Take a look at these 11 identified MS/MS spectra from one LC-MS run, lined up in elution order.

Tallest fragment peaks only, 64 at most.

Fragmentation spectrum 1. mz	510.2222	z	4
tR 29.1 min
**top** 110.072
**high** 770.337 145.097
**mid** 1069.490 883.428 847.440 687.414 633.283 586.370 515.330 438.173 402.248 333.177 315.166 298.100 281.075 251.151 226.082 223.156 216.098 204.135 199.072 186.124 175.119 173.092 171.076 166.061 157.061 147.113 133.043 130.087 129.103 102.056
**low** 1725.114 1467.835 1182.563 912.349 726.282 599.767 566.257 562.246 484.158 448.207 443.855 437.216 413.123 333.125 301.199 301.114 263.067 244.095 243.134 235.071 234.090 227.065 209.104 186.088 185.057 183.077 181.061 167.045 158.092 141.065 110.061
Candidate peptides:
- NEADC[Carbamidomethyl]HIEADIHANDEGK (99%)
PTMs: carbamidomethylation on C5 | Theoretical neutral mass: 2036.8494 Da | Backbone bonds with an ion: 11 of 17 | From protein: 34 kDa membrane antigen (HMPREF9195_02240, A0AA87NND5)
Fragment annotation:
| m/z | ion |
|---|---|
| 102.06 | Imm-E |
| 110.07 | Imm-H |
| 129.10 | y1-18 |
| 130.09 | y1-17 |
| 133.04 | Imm-C(cam) |
| 147.11 | y1 |
| 158.09 | internal-AN-28 |
| 186.09 | internal-AN |
| 186.12 | y2-18 |
| 204.14 | y2 |
| 209.10 | internal-HA |
| 216.10 | a2 |
| 223.16 | internal-HI-28 |
| 226.08 | b2-18 |
| 227.07 | b2-17 |
| 243.13 | internal-IE |
| 244.10 | b2 |
| 251.15 | internal-HI |
| 298.10 | b3-17 |
| 301.11 | internal-AND |
| 315.17 | y3-18 |
| 333.18 | y3 |
| 413.12 | internal-DC[Carbamidomethyl]H |
| 437.22 | internal-ADIH |
| 438.17 | internal-HAND |
| 448.21 | y4 |
| 484.16 | internal-ADC[Carbamidomethyl]H |
| 562.25 | y5 |
| 599.77 | y11^2 |
| 633.28 | y6 |
| 770.34 | y7 |
| 883.43 | y8 |
| 1069.49 | y10 |
Further peaks fit a co-eluting peptide: TAC[Carbamidomethyl]TALGAVR/2 at m/z 510.27, with b2 173.09, y1 175.12, b3 333.13, y4 402.25, y5 515.33, y6 586.37, y7 687.41, y8 847.44

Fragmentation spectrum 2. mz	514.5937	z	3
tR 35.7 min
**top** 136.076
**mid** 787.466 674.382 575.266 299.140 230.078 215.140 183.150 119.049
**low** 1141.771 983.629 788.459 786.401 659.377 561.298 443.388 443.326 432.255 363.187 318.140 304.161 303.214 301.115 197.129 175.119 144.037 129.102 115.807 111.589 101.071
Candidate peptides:
- YYDNAQLLEERK (90%)
PTMs: none | Theoretical neutral mass: 1540.7522 Da | Backbone bonds with an ion: 5 of 11 | From protein: Cytoplasmic filament protein A (HMPREF9195_01618, A0AA87TEN0)
Fragment annotation:
| m/z | ion |
|---|---|
| 101.07 | Imm-Q |
| 129.10 | y1-18 |
| 136.08 | Imm-Y |
| 230.08 | internal-DN |
| 299.14 | a2 |
| 301.12 | internal-DNA |
| 303.21 | y2 |
| 432.26 | y3 |
| 561.30 | y4 |
| 674.38 | y5 |
| 787.47 | y6 |

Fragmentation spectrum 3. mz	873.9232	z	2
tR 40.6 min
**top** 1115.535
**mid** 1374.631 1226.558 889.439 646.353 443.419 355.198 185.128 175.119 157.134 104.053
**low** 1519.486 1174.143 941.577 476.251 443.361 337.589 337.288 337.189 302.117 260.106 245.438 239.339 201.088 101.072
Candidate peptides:
- ALTSMQPEGADAVTAER (90%)
PTMs: none | Theoretical neutral mass: 1745.8254 Da | Backbone bonds with an ion: 7 of 16 | From protein: Arginine--tRNA ligase (argS, A0AA87TEW0)
Fragment annotation:
| m/z | ion |
|---|---|
| 101.07 | Imm-Q |
| 104.05 | Imm-M |
| 157.13 | a2 |
| 175.12 | y1 |
| 185.13 | b2 |
| 201.09 | internal-AE |
| 260.11 | internal-MQ |
| 355.20 | b4-18 |
| 476.25 | y4 |
| 646.35 | y6 |
| 889.44 | y9 |
| 1115.54 | y11 |
| 1226.56 | y12-17 |
| 1374.63 | y13 |

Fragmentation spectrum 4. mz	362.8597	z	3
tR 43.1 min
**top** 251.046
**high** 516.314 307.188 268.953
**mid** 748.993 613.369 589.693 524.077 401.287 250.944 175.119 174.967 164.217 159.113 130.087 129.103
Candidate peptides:
- LNMDPIDLR (90%)
PTMs: none | Theoretical neutral mass: 1085.5539 Da | Backbone bonds with an ion: 3 of 8 | From protein: Aldehyde oxidase/xanthine dehydrogenase a/b hammerhead domain-containing protein (HMPREF9195_01260, A0AA87TGM8)
Fragment annotation:
| m/z | ion |
|---|---|
| 175.12 | y1 |
| 307.19 | y5^2 |
| 516.31 | y4 |
| 613.37 | y5 |

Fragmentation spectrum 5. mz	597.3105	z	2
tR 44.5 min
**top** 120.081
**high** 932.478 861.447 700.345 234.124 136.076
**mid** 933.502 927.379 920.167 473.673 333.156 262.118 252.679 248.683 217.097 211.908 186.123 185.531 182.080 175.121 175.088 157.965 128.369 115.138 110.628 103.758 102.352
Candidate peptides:
- NFAGQTLMGVR (90%)
PTMs: none | Theoretical neutral mass: 1192.6023 Da | Backbone bonds with an ion: 3 of 10 | From protein: Flagellar filament outer layer protein (HMPREF9195_02104, A0AA87TE87)
Fragment annotation:
| m/z | ion |
|---|---|
| 120.08 | Imm-F |
| 175.12 | y1 |
| 234.12 | a2 |
| 262.12 | b2 |
| 333.16 | b3 |
| 861.45 | y8 |

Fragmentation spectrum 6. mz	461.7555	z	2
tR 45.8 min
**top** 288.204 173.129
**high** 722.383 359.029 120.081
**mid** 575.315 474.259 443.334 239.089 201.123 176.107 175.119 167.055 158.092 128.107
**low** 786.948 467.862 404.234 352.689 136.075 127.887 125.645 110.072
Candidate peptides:
- SIFTADIR (99%)
PTMs: none | Theoretical neutral mass: 921.4920 Da | Backbone bonds with an ion: 4 of 7 | From protein: FecR protein domain-containing protein (HMPREF9195_01861, A0AA87TEE5)
Fragment annotation:
| m/z | ion |
|---|---|
| 120.08 | Imm-F |
| 158.09 | y1-17 |
| 173.13 | a2 |
| 175.12 | y1 |
| 201.12 | b2 |
| 288.20 | y2 |
| 352.69 | y6-18^2 |
| 575.32 | y5 |
| 722.38 | y6 |

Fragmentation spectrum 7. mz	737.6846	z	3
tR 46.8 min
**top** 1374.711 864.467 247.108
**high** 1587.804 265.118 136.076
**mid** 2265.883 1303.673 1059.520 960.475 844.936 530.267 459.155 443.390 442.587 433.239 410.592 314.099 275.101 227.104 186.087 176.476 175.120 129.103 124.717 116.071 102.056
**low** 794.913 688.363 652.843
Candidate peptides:
- EYDDTNVANLPDERYQIR (90%)
PTMs: none | Theoretical neutral mass: 2210.0240 Da | Backbone bonds with an ion: 5 of 17 | From protein: Cytoplasmic filament protein A (HMPREF9195_01618, A0AA87TEN0)
Fragment annotation:
| m/z | ion |
|---|---|
| 102.06 | a1 |
| 136.08 | Imm-Y |
| 175.12 | y1 |
| 186.09 | internal-AN |
| 265.12 | a2 |
| 275.10 | b2-18 |
| 530.27 | y8-17^2 |
| 844.94 | y14^2 |
| 864.47 | y6 |
| 1059.52 | y8-17 |
| 1303.67 | y10 |
| 1374.71 | y11 |

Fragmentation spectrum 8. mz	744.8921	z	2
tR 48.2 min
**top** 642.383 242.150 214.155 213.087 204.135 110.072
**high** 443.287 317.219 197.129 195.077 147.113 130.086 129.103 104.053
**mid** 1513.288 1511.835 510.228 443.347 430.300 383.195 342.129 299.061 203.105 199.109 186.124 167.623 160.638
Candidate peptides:
- QLMTSQGTPDILGK (90%)
PTMs: none | Theoretical neutral mass: 1487.7654 Da | Backbone bonds with an ion: 6 of 13 | From protein: Periplasmic binding protein domain-containing protein (HMPREF9195_00529, A0AA87NTS4)
Fragment annotation:
| m/z | ion |
|---|---|
| 104.05 | Imm-M |
| 129.10 | y1-18 |
| 130.09 | y1-17 |
| 147.11 | y1 |
| 186.12 | y2-18 |
| 199.11 | internal-TP |
| 204.14 | y2 |
| 213.09 | internal-PD |
| 214.16 | a2 |
| 242.15 | b2 |
| 317.22 | y3 |
| 430.30 | y4 |
| 642.38 | y6 |

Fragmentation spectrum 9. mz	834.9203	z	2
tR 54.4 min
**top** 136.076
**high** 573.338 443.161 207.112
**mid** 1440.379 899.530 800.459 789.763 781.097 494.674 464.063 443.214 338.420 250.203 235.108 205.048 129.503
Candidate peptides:
- AYYDEQVNIGLVER (90%)
PTMs: none | Theoretical neutral mass: 1667.8155 Da | Backbone bonds with an ion: 4 of 13 | From protein: Glycosyl hydrolase family 13 catalytic domain-containing protein (HMPREF9195_02376, A0AA87NNQ5)
Fragment annotation:
| m/z | ion |
|---|---|
| 136.08 | Imm-Y |
| 207.11 | a2 |
| 235.11 | b2 |
| 573.34 | y5 |
| 800.46 | y7 |
| 899.53 | y8 |

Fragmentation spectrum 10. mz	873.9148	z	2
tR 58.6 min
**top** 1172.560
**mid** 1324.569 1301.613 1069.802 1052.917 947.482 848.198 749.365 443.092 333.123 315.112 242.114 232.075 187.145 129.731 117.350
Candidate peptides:
- AC[Carbamidomethyl]TLEPEYGLYQFR (90%)
PTMs: carbamidomethylation on C2 | Theoretical neutral mass: 1745.8083 Da | Backbone bonds with an ion: 4 of 13 | From protein: Cytochrome c-type biogenesis protein H TPR domain-containing protein (HMPREF9195_01788, A0AA87NQN6)
Fragment annotation:
| m/z | ion |
|---|---|
| 232.08 | b2 |
| 315.11 | b3-18 |
| 333.12 | b3 |
| 749.37 | y12-18^2 |
| 1172.56 | y9 |
| 1301.61 | y10 |

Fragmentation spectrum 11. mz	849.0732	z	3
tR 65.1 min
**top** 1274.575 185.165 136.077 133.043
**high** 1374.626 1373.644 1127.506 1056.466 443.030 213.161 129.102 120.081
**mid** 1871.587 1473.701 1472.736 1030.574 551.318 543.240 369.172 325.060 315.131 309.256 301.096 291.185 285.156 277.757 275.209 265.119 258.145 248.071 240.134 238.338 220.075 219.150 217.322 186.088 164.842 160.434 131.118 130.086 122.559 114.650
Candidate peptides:
- VLC[Carbamidomethyl]SADLENAVVFAC[Carbamidomethyl]EESFEKK (90%)
PTMs: carbamidomethylation on C3 and carbamidomethylation on C15 | Theoretical neutral mass: 2544.1876 Da | Backbone bonds with an ion: 7 of 21 | From protein: ATP-grasp domain-containing protein (HMPREF9195_00278, A0AA87NN07)
Fragment annotation:
| m/z | ion |
|---|---|
| 120.08 | Imm-F |
| 129.10 | y1-18 |
| 130.09 | y1-17 |
| 133.04 | Imm-C(cam) |
| 185.17 | a2 |
| 186.09 | internal-NA |
| 213.16 | b2 |
| 220.08 | internal-C[Carbamidomethyl]S-28 |
| 240.13 | internal-EK-18 |
| 248.07 | internal-C[Carbamidomethyl]S |
| 258.15 | internal-EK |
| 275.21 | y2 |
| 285.16 | internal-NAV |
| 315.13 | internal-ENA |
| 551.32 | y4 |
| 1056.47 | y8 |
| 1127.51 | y9 |
| 1274.58 | y10 |
| 1373.64 | y11 |

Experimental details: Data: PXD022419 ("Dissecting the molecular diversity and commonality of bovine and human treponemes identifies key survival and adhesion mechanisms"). The peptides result from digestion with trypsin. What were the spectra measured on? Q Exactive.